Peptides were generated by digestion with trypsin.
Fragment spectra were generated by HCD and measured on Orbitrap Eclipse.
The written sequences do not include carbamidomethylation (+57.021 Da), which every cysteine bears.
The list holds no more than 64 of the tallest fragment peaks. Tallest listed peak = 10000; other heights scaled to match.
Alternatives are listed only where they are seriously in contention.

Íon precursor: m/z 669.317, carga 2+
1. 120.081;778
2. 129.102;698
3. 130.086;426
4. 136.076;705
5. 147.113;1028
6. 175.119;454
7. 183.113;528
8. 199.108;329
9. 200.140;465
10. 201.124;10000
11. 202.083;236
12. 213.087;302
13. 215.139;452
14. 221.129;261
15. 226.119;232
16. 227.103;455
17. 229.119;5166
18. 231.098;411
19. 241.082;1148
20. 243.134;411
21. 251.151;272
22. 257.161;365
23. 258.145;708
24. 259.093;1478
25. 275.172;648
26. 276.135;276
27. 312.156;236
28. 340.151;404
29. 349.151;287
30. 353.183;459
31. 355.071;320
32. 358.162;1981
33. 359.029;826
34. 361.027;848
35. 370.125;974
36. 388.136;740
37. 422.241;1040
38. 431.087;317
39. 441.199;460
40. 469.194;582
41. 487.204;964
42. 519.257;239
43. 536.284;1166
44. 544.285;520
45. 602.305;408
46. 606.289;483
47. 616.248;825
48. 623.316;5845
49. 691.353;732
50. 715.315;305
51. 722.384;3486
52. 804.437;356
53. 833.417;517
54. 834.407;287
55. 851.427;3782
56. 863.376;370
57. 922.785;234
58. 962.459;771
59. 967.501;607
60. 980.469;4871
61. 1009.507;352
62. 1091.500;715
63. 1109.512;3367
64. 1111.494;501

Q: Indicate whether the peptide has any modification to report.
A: No, there is none to report.

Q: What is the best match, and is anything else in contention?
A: DLEEEVSNFQK
Match probability: 0.99

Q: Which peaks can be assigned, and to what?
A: y1 = 147.113; y2 = 275.172; y3 = 422.241; y4 = 536.284; y5 = 623.316; y6 = 722.384; y7 = 851.427; y8 = 980.469; y9 = 1109.512; b2 = 229.119; b3 = 358.162; b4 = 487.204; b5 = 616.248; b6 = 715.315; y1-H2O = 129.102; y1-NH3 = 130.086; y2-H2O = 257.161; y2-NH3 = 258.145; y4-NH3 = 519.257; y5-NH3 = 606.289; y6-NH3^2 = 353.183; y7-H2O = 833.417; y7-NH3 = 834.407; y8-H2O = 962.459; y9-H2O = 1091.500; b3-H2O = 340.151; b4-H2O = 469.194; a2 = 201.124; int. SN = 202.083; int. LE-CO = 215.139; int. EE-CO = 231.098; int. EE-H2O = 241.082; int. LE = 243.134; int. EE = 259.093; int. FQ = 276.135; int. SNF = 349.151; int. EEE-H2O = 370.125; int. EEE = 388.136; Imm-F = 120.081

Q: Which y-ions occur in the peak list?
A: y1, y2, y3, y4, y5, y6, y7, y8 and y9.

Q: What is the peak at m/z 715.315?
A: The ion b6 accounts for m/z 715.315: the first 6 residues (DLEEEV), charge 1+.

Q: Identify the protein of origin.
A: Septin (Septin11, A0A9J7J874), residues 389 to 399; number of other genes with the same peptide: 5.

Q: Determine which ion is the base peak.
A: Assignment for m/z 201.124: a2, i.e. the first 2 residues (DL), charge 1+, minus CO.